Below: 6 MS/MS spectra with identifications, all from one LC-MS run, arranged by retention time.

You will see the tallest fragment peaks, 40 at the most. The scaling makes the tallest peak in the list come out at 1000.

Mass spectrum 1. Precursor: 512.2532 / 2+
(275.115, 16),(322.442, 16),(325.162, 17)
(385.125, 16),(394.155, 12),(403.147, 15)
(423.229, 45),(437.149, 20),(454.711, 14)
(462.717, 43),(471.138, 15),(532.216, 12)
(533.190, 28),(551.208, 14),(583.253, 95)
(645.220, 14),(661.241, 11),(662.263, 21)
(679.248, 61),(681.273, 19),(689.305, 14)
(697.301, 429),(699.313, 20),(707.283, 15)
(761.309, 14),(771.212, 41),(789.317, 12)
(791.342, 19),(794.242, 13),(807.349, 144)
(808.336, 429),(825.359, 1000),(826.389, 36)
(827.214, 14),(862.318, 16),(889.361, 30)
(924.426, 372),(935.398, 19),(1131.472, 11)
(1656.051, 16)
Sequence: VVQNC[Carbamidomethyl]FEK
Probability correct: 99%
Lower-ranked matches: none
Formula: C44H70N12O14S; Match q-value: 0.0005
Fragment matches: y3 = 423.23 | internal-C[Carbamidomethyl]FE = 437.15 | y7++ = 462.72 | y4 = 583.25 | y5 = 697.30 | y6-H2O = 807.35 | y6-NH3 = 808.34 | y6 = 825.36 | y7 = 924.43

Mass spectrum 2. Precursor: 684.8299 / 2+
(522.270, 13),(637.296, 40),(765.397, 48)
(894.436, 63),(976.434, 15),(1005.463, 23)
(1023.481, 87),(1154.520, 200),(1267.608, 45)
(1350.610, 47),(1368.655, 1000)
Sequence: TLMEEKDEAFR
Probability correct: 99%
Lower-ranked matches: none
Formula: C58H93N15O21S; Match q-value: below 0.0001
Fragment matches: y4 = 522.27 | y5 = 637.30 | y6 = 765.40 | y7 = 894.44 | b8 = 976.43 | y8-H2O = 1005.46 | y8 = 1023.48 | y9 = 1154.52 | y10 = 1267.61 | precursor = 1368.66

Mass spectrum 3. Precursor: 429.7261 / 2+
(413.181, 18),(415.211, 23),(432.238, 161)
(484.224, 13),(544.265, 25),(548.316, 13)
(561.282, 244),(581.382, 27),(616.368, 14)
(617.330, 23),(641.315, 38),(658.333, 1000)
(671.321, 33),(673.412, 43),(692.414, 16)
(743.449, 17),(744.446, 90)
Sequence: SLPEWAR
Probability correct: 90%
Lower-ranked matches: none
Formula: C39H59N11O11; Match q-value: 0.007
Fragment matches: internal-PEW = 413.18 | y3-NH3 = 415.21 | y3 = 432.24 | y4 = 561.28 | y5-NH3 = 641.32 | y5 = 658.33

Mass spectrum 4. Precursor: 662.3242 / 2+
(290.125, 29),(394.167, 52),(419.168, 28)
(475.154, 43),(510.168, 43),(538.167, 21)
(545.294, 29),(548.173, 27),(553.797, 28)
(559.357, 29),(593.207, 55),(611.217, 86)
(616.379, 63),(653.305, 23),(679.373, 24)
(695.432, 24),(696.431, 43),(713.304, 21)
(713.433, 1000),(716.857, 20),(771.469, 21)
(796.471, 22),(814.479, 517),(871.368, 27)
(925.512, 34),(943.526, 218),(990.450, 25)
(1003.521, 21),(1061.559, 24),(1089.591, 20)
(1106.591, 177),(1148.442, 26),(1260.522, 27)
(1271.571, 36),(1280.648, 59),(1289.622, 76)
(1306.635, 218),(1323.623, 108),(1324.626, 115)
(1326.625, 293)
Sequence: GC[Carbamidomethyl]YETPGGTILR
Probability correct: 99%
Lower-ranked matches: none
Formula: C56H90N16O19S; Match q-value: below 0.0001
Fragment matches: b4 = 510.17 | y10++ = 553.80 | y5 = 559.36 | b5-H2O = 593.21 | b5 = 611.22 | y6 = 616.38 | y7-H2O = 695.43 | y7 = 713.43 | y8-H2O = 796.47 | y8 = 814.48 | y9-H2O = 925.51 | y9 = 943.53 | y10 = 1106.59

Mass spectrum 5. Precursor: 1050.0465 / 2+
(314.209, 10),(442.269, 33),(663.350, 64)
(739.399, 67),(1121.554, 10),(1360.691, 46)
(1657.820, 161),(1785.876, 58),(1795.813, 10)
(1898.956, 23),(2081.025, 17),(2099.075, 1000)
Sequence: SLLQPEAPAATEEVPEVYR
Probability correct: 90%
Lower-ranked matches: none
Formula: C93H147N23O32; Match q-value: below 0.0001
Fragment matches: b3 = 314.21 | b4 = 442.27 | y5 = 663.35 | b7 = 739.40 | y9 = 1121.55 | y12 = 1360.69 | y15 = 1657.82 | y16 = 1785.88 | y17 = 1898.96 | precursor = 2099.08

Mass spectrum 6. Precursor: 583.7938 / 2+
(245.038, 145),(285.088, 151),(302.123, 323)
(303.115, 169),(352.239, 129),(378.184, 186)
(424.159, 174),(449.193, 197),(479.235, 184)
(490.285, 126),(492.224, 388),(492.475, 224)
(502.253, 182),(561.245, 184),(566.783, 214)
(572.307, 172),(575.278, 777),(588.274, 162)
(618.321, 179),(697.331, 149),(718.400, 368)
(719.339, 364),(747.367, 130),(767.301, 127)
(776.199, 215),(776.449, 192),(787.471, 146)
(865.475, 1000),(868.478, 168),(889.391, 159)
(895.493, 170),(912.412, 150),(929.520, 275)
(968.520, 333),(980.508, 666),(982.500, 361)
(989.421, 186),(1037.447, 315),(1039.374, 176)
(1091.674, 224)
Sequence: WDFLIESEK
Probability correct: 95%
Lower-ranked matches: none
Formula: C55H79N11O17; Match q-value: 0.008; Protein match: Alpha-L-glutamate ligase-related protein ATP-grasp domain-containing protein (AM587_10017425, W2LLG0)
Fragment matches: y4 = 492.22 | precursor-NH3++ = 575.28 | y6 = 718.40 | y7 = 865.48 | y8 = 980.51

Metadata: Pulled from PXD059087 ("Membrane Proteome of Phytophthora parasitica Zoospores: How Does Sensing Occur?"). Sample organism: Phytophthora nicotianae. Recorded for this sample: material: zoospore flagella membrane fraction; time: zoospore stage; medium: V8 liquid medium, then 2% water agar for 7 days, zoospores released in water; extract: membrane-enriched (Mem-PER), SDS-PAGE gel band in-gel tryptic digest. Proteolysis was carried out with trypsin. The data come from timsTOF Pro.